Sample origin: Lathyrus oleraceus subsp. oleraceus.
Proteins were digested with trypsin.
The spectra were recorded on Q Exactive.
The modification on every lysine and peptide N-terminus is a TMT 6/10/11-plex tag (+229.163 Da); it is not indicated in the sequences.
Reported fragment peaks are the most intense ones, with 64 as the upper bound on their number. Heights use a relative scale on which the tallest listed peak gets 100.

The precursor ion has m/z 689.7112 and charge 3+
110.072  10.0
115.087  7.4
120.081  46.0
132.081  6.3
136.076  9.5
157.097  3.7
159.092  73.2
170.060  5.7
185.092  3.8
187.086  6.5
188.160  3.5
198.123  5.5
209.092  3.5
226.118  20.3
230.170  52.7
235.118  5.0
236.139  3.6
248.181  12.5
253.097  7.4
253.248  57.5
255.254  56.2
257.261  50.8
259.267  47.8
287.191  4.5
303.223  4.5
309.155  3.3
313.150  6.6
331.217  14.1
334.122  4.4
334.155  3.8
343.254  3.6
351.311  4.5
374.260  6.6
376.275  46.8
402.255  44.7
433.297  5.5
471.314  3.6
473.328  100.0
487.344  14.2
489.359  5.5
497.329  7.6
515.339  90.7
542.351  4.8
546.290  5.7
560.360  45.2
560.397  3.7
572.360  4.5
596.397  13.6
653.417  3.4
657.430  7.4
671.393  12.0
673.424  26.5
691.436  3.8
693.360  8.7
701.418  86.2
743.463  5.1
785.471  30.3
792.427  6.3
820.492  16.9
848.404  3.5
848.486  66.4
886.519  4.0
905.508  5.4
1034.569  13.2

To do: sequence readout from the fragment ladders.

With a charge of 3+, the precursor at m/z 689.7112 amounts to 2066.112 Da as a neutral molecule.

y-ion series, C-terminus onward, starting at 19.018 (water plus a proton):
y1 376.275: +357.257 = K(+229.16)
y2 473.328: +97.053 = P
y3 560.360: +87.032 = S
y5 785.471: +225.111 = a gap, perhaps P + Q
y6 886.519: +101.048 = T
MH+ exceeds the last y ion by 1180.60, corresponding to a stretch that the mass alone does not identify

b ions, from the N-terminus, starting at a proton (1.007):
b1 331.217: +330.210 = T with the terminal +229.16
b2 402.255: +71.038 = A
b3 515.339: +113.084 = L/I
b4 701.418: +186.079 = W
b5 848.486: +147.068 = F
b6 1034.569: +186.083 = W

Between the cleavages of b 1034.569 and y 886.519, by the precursor mass: 147.04 = M(+15.99)

These steps get as far as TALWFWM(ox)T<gap 225.111>SPK, leaving the gaps open. Leu and Ile weigh the same, so both are written L.

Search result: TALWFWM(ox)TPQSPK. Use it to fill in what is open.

Gap 225.111 -> PQ (225.111)
Peptide mass: 2066.106 Da (calculated).

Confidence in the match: 99%
Interpreted peaks:
473.328	y2+
515.339	b3+
701.418	b4+
159.092	immonium W
848.486	b5+
230.170	intact tag
376.275	y1+
120.081	immonium F
560.360	y3+
402.255	b2+
785.471	y5+
673.424	a4+
226.118	internal-PQ
820.492	a5+
487.344	a3+
331.217	b1+
1034.569	b6+
671.393	y4-NH3+
497.329	b3-H2O+
313.150	internal-PQS
374.260	a2+
198.123	internal-PQ-CO
542.351	y3-H2O+
303.223	a1+
334.122	internal-WM(ox)
886.519	y6+
185.092	internal-SP
334.155	internal-WF
157.097	internal-SP-CO